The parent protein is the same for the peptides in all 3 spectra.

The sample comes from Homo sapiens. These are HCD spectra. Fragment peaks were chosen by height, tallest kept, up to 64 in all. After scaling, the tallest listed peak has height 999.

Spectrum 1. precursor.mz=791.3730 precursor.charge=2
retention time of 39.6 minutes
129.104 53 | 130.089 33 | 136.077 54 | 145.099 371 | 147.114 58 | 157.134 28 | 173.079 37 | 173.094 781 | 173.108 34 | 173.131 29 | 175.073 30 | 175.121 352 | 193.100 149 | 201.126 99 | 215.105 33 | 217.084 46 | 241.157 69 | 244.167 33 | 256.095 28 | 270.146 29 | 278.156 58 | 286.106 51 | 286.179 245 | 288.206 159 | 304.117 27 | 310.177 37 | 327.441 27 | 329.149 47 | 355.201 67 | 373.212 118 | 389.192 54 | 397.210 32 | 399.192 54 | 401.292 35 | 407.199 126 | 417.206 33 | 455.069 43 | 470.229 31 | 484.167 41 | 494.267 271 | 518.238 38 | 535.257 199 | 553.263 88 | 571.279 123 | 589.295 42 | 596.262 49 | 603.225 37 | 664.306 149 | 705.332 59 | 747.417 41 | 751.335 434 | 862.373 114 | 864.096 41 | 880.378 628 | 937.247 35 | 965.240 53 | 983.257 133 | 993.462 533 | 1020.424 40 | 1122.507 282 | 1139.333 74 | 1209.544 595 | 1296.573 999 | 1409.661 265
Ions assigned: 129.10 (y1-H2O) | 130.09 (y1-NH3) | 145.10 (a2) | 147.11 (y1) | 173.09 (b2) | 173.13 (internal LS-CO) | 175.07 (internal SS) | 201.13 (internal LS) | 217.08 (internal SE) | 278.16 (y2) | 286.11 (internal SSE-H2O) | 286.18 (b3) | 304.12 (internal SSE) | 355.20 (b4-H2O) | 373.21 (b4) | 389.19 (y3-H2O) | 407.20 (y3) | 518.24 (y4-NH3) | 535.26 (y4) | 571.28 (b6-H2O) | 664.31 (y5) | 705.33 (y12++) | 751.34 (y6) | 862.37 (y7-H2O) | 880.38 (y7) | 993.46 (y8) | 1122.51 (y9) | 1209.54 (y10) | 1296.57 (y11) | 1409.66 (y12)
Best match: TALSSEIESEQEMK
Estimated probability: 99%

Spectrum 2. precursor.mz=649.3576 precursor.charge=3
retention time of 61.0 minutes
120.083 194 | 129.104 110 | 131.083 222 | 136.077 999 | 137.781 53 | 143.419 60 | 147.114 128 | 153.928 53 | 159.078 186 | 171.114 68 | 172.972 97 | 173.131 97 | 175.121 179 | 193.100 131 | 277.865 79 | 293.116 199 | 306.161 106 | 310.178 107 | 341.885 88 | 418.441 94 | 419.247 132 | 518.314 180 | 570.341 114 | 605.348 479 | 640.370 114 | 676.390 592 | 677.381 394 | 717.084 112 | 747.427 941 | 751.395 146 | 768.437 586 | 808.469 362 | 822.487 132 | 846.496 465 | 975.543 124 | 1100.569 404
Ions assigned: 131.08 (internal AS-CO) | 136.08 (immonium Y) | 159.08 (internal AS) | 171.11 (internal VA) | 175.12 (y1) | 293.12 (internal YE) | 306.16 (y2) | 419.25 (y3) | 518.31 (y4) | 605.35 (y5) | 676.39 (y6) | 677.38 (b8-H2O) | 747.43 (y7) | 808.47 (b9) | 846.50 (y8) | 975.54 (y9) | 1100.57 (b11)
Best match: PVVADGVGLYEVAASVIMR
Estimated probability: 99%

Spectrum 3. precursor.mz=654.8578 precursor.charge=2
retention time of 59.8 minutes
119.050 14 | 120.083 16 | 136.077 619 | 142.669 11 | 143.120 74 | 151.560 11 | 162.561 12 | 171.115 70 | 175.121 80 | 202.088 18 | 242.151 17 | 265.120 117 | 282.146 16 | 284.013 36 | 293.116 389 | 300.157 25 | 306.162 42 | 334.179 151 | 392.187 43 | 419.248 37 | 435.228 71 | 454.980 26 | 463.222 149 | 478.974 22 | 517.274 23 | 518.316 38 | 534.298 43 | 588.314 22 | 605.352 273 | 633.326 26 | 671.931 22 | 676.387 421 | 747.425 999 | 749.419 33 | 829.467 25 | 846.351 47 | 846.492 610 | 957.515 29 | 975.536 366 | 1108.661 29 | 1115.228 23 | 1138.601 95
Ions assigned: 136.08 (immonium Y) | 143.12 (a2) | 171.12 (b2) | 175.12 (y1) | 242.15 (internal VAA) | 265.12 (internal YE-CO) | 282.15 (internal EVA-H2O) | 293.12 (internal YE) | 300.16 (internal EVA) | 306.16 (y2) | 334.18 (b3) | 392.19 (internal YEV) | 419.25 (y3) | 435.23 (a4) | 463.22 (b4) | 518.32 (y4) | 605.35 (y5) | 633.33 (b6) | 676.39 (y6) | 747.43 (y7) | 829.47 (y8-NH3) | 846.49 (y8) | 975.54 (y9) | 1138.60 (y10)
Best match: GLYEVAASVIMR
Estimated probability: 99%

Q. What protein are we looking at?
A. Butyrophilin subfamily 3 member A2 (BTN3A2, P78410).

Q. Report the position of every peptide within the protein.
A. PVVADGVGLYEVAASVIMR (193-211), GLYEVAASVIMR (200-211), TALSSEIESEQEMK (278-291).

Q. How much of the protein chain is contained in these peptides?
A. The protein has 334 residues and they cover 33 of them (10%).